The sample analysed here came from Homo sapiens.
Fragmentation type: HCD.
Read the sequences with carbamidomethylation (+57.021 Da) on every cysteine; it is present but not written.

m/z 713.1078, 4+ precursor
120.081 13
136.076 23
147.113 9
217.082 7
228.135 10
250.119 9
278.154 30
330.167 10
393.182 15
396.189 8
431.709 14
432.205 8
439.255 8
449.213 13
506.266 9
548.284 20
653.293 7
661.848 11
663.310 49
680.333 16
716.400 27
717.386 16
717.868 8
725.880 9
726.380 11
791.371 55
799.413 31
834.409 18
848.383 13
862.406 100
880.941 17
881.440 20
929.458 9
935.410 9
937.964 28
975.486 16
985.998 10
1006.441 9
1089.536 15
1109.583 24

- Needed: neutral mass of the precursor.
  2848.402 Da, calculated as (m/z − 1.00728) × 4.

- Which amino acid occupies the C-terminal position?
  Lysine, i.e. K.

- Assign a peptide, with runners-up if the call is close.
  {"RYEVDQALNYFQNVHQQPLLDMK": "99%"}

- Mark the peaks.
  120.08 imm. F
136.08 imm. Y
147.11 y1
228.14 internal LN
278.15 y2
393.18 y3
396.19 b6^2+
431.71 b7^2+
439.26 internal PLLD
449.21 b3
506.27 y4
548.28 b4
661.85 y11^2+
663.31 b5
716.40 y6
725.88 y12^2+
726.38 y12^2+ isotope
791.37 b6
799.41 y13^2+
834.41 a7
862.41 b7
880.94 y14^2+
881.44 y14^2+ isotope
929.46 y15-NH3^2+
937.96 y15^2+
975.49 b8
986.00 y16-NH3^2+
1089.54 b9
1109.58 y9

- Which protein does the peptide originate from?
  Kelch-like protein 15 (KLHL15, Q96M94), residues 249 to 271.

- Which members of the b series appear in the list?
  b3, b4, b5, b6, b7, b8 and b9.

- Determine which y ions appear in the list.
  y1, y2, y3, y4, y6, y9, y11, y12, y13, y14 and y15.